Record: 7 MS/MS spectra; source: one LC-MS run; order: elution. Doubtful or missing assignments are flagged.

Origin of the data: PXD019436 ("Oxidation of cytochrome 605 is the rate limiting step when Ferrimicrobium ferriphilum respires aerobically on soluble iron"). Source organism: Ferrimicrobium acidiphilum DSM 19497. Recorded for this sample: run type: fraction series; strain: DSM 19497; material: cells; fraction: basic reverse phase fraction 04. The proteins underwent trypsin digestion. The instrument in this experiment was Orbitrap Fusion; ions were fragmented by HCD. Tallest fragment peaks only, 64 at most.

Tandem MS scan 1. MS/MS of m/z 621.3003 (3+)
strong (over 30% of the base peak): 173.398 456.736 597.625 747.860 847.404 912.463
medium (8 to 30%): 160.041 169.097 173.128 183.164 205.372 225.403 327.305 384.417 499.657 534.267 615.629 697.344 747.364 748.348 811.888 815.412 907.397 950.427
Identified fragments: b2 = 169.097, y8^2 = 456.736, y17^3 = 597.625, parent-NH3^3 = 615.629, y14^2 = 747.860, y15^2 = 811.888, y7 = 815.412, y16^2 = 847.404, y8 = 912.463, b10 = 950.427
Hits: {"APAQTGQ(deam)ASHPPMTPVDR": 0.70, "APAQ(deam)TGQASHPPMTPVDR": 0.10}
The fragments leave the site open.

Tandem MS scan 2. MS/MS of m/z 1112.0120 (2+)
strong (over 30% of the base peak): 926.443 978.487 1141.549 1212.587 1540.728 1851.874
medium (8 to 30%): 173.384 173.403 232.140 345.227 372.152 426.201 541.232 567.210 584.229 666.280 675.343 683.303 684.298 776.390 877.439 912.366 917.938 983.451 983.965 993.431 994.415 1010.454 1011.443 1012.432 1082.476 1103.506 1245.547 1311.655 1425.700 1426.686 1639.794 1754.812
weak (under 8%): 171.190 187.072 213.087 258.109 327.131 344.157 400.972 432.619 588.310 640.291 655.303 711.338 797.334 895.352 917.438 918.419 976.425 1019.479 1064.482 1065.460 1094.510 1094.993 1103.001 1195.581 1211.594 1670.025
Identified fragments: b2 = 187.072, internal-PD = 213.087, y2 = 232.140, b3 = 258.109, internal-NPD = 327.131, a4 = 344.157, y3 = 345.227, b4 = 372.152, internal-NPDV = 426.201, b6-NH3 = 567.210, b6 = 584.229, y5 = 588.310, internal-PDVN(deam)NV = 640.291, a7 = 655.303, b7-NH3 = 666.280, y6 = 675.343, b7 = 683.303, y7 = 776.390, y8 = 877.439, b9-NH3 = 895.352, b9 = 912.366, y17-H2O^2 = 917.438, y17^2 = 926.443, y9 = 978.487, a10 = 983.451, b10-H2O = 993.431, b10-NH3 = 994.415, b10 = 1011.443, b11-NH3 = 1065.460, b11 = 1082.476, parent-H2O^2 = 1103.001, parent-NH3^2 = 1103.506, y10 = 1141.549, y11 = 1212.587, b12 = 1245.547, y12 = 1311.655, y13 = 1425.700, y14 = 1540.728, y15 = 1639.794, y16 = 1754.812, y17 = 1851.874
Hits: {"ADANPDVN(deam)NVAYTTTSNQ(deam)LGR": 0.35, "ADANPDVNN(deam)VAYTTTSNQ(deam)LGR": 0.30, "ADANPDVN(deam)NVAYTTTSN(deam)QLGR": 0.20, "ADANPDVNN(deam)VAYTTTSN(deam)QLGR": 0.15}
The fragments leave the site open.

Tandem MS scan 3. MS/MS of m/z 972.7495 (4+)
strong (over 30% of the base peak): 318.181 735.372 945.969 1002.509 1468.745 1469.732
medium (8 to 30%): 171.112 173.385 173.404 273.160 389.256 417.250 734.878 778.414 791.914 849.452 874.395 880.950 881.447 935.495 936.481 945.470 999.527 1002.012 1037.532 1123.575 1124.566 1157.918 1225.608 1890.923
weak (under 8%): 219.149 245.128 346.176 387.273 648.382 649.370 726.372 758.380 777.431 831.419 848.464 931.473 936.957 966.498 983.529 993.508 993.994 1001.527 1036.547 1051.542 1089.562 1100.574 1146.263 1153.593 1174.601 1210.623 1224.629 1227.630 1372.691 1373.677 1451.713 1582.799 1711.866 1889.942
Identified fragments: b2 = 171.112, internal-PF = 245.128, b3 = 318.181, internal-PFT = 346.176, y3 = 387.273, a4 = 389.256, b4 = 417.250, y5 = 649.370, y13-H2O^2 = 726.372, y13^2 = 735.372, y6 = 778.414, y14^2 = 791.914, y7 = 849.452, b9-H2O = 931.473, y8 = 936.481, y9 = 1037.532, y10 = 1124.566, b22^2 = 1153.593, y32^3 = 1157.918, y11 = 1225.608, y12 = 1372.691, y13-H2O = 1451.713, y13 = 1469.732, y14 = 1582.799, y15 = 1711.866
Hits: {"AVFVPNASYSGPVKPSLSQ(deam)FVELPFTSTSAEFN(deam)VLR": 0.60, "AVFVPN(deam)ASYSGPVKPSLSQFVELPFTSTSAEFN(deam)VLR": 0.10}
The fragments leave the site open.

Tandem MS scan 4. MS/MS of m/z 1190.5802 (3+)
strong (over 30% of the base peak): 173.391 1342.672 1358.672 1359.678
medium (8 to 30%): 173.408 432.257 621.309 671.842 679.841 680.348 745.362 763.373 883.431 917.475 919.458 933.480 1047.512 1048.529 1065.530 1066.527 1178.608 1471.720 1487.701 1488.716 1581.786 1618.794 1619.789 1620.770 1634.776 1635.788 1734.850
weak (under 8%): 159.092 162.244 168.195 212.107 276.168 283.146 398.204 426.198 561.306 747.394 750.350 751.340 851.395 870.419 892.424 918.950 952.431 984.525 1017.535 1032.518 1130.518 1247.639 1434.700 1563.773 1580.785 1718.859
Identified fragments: Imm-W = 159.092, y2 = 276.168, internal-PNDV = 426.198, y4 = 432.257, y5 = 561.306, b5 = 621.309, y12^2 = 679.841, y6-H2O = 745.362, b6 = 750.350, y6 = 763.373, b7 = 851.395, y8 = 933.480, b8 = 952.431, b9-H2O = 1047.512, b9 = 1065.530, b9+i = 1066.527, b10 = 1178.608, y12 = 1358.672, y12+i = 1359.678, b13-NH3 = 1434.700, y13 = 1487.701, y13+i = 1488.716, y14 = 1634.776, y14+i = 1635.788
Hits: {"LFNM(ox)VETTILDGTQWAVFEPNDVGLW(ox)EGVTR": 0.40}

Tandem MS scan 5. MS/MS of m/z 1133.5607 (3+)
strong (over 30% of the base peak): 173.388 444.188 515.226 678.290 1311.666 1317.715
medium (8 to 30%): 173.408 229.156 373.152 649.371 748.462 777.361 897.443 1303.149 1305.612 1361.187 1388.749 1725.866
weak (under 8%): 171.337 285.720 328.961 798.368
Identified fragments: b3 = 373.152, b4 = 444.188, b5 = 515.226, y5 = 649.371, b6 = 678.290, b7 = 777.361, y25-NH3^2 = 1303.149, y25^2 = 1311.666, y12 = 1317.715, y26^2 = 1361.187, y13 = 1388.749, y16 = 1725.866
Hits: {"(fo)-SAWAAYVPGAFPDNVVSYSAPNASTVVFQLNK": 0.40}

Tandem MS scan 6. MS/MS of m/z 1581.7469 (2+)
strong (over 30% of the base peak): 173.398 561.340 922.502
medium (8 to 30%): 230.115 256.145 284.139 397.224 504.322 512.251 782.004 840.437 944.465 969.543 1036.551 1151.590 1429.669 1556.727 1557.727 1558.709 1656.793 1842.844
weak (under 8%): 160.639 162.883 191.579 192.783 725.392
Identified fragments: internal-PWI = 397.224, y4 = 504.322, internal-PWID = 512.251, y5 = 561.340, y8 = 922.502, y9 = 1036.551, y10 = 1151.590, y13 = 1557.727, y14 = 1656.793, y15 = 1842.844
Hits: {"VNPWIDLGFDYWVENYN(deam)NPTYGPLFK": 0.65, "VNPWIDLGFDYWVEN(deam)YNNPTYGPLFK": 0.15, "VNPWIDLGFDYWVENYNN(deam)PTYGPLFK": 0.10}
The fragments leave the site open.

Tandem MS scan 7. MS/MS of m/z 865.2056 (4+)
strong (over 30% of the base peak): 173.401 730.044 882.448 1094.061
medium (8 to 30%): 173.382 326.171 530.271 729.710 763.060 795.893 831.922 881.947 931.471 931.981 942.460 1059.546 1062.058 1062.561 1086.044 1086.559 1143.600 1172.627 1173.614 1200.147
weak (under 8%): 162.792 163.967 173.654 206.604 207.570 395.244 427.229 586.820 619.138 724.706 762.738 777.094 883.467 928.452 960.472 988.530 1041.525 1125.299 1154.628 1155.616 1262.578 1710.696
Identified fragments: internal-PDL = 326.171, y20^3 = 729.710, y20^3+i = 730.044, y21^3 = 762.738, y14^2 = 795.893, y16^2 = 881.947, y16^2+i = 882.448, y17^2 = 931.471, y17^2+i = 931.981, b9-H2O = 942.460, b9 = 960.472, b10-H2O = 1041.525, b10 = 1059.546, y20-CH4SO^2 = 1062.058, y20-CH4SO^2+i = 1062.561, y30^3 = 1086.559, y20^2 = 1094.061, y21^2 = 1143.600, b11-H2O = 1154.628, b11 = 1172.627, y22^2 = 1200.147
Hits: {"LSIADEVTMVIVPDLVTAATRPDGTIDLAM(ox)WK": 0.80, "LSIADEVTMVIVPDLVTAATRPDGTIDLAMW(ox)K": 0.10}
The fragments leave the site open.